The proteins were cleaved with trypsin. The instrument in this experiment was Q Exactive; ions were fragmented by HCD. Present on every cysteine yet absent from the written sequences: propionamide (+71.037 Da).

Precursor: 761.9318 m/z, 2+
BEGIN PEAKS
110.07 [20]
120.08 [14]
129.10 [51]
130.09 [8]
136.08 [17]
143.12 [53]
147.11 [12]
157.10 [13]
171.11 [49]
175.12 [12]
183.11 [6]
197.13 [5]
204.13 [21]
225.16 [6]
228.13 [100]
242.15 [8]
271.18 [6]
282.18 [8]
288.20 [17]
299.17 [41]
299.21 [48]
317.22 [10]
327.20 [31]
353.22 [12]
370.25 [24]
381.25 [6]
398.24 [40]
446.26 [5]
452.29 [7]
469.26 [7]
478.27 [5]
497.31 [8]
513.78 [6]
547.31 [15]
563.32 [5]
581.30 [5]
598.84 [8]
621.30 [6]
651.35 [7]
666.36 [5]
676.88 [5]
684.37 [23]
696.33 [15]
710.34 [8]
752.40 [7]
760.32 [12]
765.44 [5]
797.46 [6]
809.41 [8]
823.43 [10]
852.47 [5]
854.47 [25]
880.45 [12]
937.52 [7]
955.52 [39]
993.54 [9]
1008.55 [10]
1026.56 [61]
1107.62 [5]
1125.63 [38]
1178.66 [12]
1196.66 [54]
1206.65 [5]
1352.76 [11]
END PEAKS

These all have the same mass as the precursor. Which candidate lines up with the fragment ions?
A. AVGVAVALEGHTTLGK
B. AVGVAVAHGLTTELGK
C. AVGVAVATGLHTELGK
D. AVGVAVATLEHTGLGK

AVGVAVATGLHTELGK, option C. How many b and y ions match? 19 for A, 21 for B, 24 for C and 20 for D.

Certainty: very strong, 99%
Fragment matches:
147.11,y1
204.13,y2
317.22,y3
446.26,y4
547.31,y5
684.37,y6
797.46,y7
854.47,y8
955.52,y9
478.27,y9++
1026.56,y10
513.78,y10++
1125.63,y11
563.32,y11++
1196.66,y12
598.84,y12++
1352.76,y14
676.88,y14++
171.11,b2
228.13,b3
327.20,b4
398.24,b5
497.31,b6
1206.65,b13
129.10,y1-H2O
130.09,y1-NH3
299.21,y3-H2O
666.36,y6-H2O
937.52,y9-H2O
469.26,y9-H2O++
1008.55,y10-H2O
1107.62,y11-H2O
1178.66,y12-H2O
143.12,a2
370.25,a5
157.10,internal VG
242.15,internal AVA
110.07,immonium H